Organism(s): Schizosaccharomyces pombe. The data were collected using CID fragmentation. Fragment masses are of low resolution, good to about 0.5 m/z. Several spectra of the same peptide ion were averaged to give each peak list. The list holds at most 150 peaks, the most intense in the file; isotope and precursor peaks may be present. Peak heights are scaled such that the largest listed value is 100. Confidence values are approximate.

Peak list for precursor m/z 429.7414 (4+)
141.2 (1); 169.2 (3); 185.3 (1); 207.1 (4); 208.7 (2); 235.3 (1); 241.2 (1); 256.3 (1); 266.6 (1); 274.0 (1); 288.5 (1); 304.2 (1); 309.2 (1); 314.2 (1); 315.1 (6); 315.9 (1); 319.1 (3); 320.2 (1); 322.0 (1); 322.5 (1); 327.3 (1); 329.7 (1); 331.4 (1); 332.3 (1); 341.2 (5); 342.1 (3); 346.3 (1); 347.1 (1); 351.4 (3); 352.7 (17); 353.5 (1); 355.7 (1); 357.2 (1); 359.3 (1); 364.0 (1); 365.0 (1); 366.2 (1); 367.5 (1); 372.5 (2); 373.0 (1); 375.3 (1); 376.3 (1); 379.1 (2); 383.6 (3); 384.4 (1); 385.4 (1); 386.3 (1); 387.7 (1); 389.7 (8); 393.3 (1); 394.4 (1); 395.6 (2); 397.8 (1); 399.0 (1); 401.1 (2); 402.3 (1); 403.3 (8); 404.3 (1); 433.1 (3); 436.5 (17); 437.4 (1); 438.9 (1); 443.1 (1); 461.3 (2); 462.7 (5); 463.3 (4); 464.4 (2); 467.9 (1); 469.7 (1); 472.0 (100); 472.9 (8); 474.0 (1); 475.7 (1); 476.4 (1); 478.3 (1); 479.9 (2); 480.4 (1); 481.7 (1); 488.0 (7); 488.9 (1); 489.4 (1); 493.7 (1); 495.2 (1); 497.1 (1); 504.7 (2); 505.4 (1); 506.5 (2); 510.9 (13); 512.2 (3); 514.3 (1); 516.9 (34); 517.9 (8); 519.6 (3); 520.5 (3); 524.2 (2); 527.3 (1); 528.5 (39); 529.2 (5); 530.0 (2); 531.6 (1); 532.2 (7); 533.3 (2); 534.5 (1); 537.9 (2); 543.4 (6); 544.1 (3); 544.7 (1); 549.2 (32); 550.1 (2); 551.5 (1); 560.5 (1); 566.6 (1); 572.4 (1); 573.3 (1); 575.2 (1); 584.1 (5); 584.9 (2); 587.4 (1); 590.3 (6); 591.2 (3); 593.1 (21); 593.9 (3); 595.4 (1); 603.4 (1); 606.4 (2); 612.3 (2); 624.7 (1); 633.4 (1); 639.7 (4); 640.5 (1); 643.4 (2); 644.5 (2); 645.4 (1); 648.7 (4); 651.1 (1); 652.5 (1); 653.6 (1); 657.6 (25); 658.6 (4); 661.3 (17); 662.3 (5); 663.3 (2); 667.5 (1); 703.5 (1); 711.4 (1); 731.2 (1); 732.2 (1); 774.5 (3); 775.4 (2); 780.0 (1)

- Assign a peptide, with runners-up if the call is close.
  * APSFEELAARLDRLK, confident

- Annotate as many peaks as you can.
  169.2 b2; 352.7 y9+++; 403.3 b4; 404.3 b4 13C; 436.5 y7++; 472.0 y8++; 510.9 y13-H2O+++; 516.9 y13+++; 528.5 y9++; 532.2 b5; 533.3 b5 13C; 549.2 y14+++; 593.1 y10++; 657.6 y11++; 661.3 b6; 662.3 b6 13C

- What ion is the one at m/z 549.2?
  m/z 549.2, ion y14+++, the last 14 residues (PSFEELAARLDRLK), charge 3+.